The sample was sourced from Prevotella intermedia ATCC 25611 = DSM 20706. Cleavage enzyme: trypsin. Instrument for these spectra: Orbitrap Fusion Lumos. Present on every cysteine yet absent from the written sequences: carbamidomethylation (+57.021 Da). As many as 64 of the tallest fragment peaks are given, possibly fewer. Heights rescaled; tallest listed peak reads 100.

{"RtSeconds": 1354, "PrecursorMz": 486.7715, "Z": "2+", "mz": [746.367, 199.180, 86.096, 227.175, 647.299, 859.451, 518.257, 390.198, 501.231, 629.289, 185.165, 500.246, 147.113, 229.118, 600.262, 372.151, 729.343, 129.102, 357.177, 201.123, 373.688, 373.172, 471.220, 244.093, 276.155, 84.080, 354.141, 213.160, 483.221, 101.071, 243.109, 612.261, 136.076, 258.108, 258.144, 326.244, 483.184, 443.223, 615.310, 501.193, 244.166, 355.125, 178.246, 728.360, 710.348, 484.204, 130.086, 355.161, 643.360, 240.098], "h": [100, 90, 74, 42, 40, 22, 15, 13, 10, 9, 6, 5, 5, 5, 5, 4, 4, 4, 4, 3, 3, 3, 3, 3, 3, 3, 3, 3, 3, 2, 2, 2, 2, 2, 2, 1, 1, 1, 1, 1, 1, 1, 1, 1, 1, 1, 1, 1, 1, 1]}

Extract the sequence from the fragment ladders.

For the precursor at m/z 486.7715 in charge state 2+, the neutral mass is 971.528 Da.

y-ion series, C-terminus onward, starting at 19.018 (water plus a proton):
y1 147.113: +128.095 = K
y2 276.155: +129.042 = E
y3 390.198: +114.043 = N
y4 518.257: +128.059 = Q
y5 647.299: +129.042 = E
y6 746.367: +99.068 = V
y7 859.451: +113.084 = L/I
From the final y ion to the full peptide (MH+): 113.08 = L/I

b series read N-terminus first; origin at a proton (1.007):
b2 227.175: +226.168 = perhaps L/I + L/I
b3 326.244: +99.069 = V

Peptide: LLVEQNEK | calculated mass: 971.529 Da. The masses do not tell L from I, so that choice is not read from the ladders.

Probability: 99%
Assignments:
m/z 84.080: imm K-NH3
m/z 86.096: imm L/I
m/z 101.071: imm Q
m/z 129.102: y1-H2O+
m/z 130.086: y1-NH3+
m/z 147.113: y1+
m/z 185.165: int. LV-CO
m/z 199.180: a2+
m/z 201.123: int. VE-CO
m/z 213.160: int. LV
m/z 227.175: b2+
m/z 229.118: int. VE
m/z 240.098: int. EQ-H2O
m/z 243.109: int. QN
m/z 244.093: int. NE
m/z 258.108: int. EQ
m/z 258.144: y2-H2O+
m/z 276.155: y2+
m/z 326.244: b3+
m/z 354.141: int. EQN-H2O
m/z 357.177: int. VEQ
m/z 372.151: int. EQN
m/z 373.172: y3-NH3+
m/z 373.688: y6++
m/z 390.198: y3+
m/z 471.220: int. VEQN
m/z 500.246: y4-H2O+
m/z 501.193: int. EQNE
m/z 501.231: y4-NH3+
m/z 518.257: y4+
m/z 629.289: y5-H2O+
m/z 647.299: y5+
m/z 728.360: y6-H2O+
m/z 729.343: y6-NH3+
m/z 746.367: y6+
m/z 859.451: y7+